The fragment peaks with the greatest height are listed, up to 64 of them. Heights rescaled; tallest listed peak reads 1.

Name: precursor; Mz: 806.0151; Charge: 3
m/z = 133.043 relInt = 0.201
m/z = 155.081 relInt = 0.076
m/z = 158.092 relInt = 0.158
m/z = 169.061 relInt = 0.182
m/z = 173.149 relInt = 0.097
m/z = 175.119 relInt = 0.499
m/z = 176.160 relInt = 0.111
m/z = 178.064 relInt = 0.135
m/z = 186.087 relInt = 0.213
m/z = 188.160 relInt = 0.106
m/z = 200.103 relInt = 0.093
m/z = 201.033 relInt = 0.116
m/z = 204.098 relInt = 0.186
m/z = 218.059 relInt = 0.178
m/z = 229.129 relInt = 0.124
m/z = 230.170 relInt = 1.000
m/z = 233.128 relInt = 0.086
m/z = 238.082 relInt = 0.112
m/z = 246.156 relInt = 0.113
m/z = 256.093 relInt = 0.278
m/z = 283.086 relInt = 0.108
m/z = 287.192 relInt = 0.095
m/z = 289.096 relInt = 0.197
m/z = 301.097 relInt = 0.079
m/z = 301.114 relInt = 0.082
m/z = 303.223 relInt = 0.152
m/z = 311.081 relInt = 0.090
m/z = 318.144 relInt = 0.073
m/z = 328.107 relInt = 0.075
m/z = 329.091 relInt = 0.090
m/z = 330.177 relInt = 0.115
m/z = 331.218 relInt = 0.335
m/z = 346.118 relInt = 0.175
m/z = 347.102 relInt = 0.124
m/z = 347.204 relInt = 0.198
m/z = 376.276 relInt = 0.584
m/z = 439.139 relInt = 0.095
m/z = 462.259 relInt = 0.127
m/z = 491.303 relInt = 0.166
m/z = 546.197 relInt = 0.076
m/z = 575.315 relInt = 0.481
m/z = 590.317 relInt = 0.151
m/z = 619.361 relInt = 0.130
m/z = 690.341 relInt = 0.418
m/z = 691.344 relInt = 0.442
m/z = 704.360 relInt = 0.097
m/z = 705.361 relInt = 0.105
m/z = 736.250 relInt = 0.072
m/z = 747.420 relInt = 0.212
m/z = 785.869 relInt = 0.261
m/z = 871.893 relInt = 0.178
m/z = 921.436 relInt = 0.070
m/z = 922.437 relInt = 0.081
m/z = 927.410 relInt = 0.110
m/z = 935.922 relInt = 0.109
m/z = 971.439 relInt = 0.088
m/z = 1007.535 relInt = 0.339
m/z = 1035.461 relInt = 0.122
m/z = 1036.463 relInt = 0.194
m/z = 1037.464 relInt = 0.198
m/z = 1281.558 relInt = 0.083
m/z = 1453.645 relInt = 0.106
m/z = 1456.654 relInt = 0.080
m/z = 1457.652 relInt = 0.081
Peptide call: [Acetyl]-SGC[Carbamidomethyl]QAQGDC[Carbamidomethyl]C[Carbamidomethyl]SRPYGAQDK[TMT6plex] 0.99
Formula: C92[13C]4H151N30[15N]O36S3
Bonds covered: 10 of 18
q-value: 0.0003
Neutral mass: 2415.023 Da
Explained peaks:
m/z 376.28: y1
m/z 491.30: y2
m/z 246.16: y2^2
m/z 619.36: y3
m/z 747.42: y5
m/z 1007.54: y7
m/z 785.87: y11^2
m/z 871.89: y13^2
m/z 935.92: y14^2
m/z 971.44: y15^2
m/z 1035.46: y16^2
m/z 347.10: b3
m/z 546.20: b5
m/z 927.41: y14-17^2
m/z 169.06: b2-18
m/z 329.09: b3-18
m/z 301.11: internal-QGD
m/z 318.14: internal-PYG
m/z 346.12: internal-GC[Carbamidomethyl]Q
m/z 133.04: imm(C(cam))
m/z 230.17: whole tag

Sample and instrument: Sample origin: Rattus norvegicus. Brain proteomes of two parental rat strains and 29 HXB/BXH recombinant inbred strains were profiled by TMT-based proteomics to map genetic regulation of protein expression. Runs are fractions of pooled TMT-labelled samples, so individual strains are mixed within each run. The digestion used trypsin. Fragmentation by HCD; spectra measured on Orbitrap Fusion.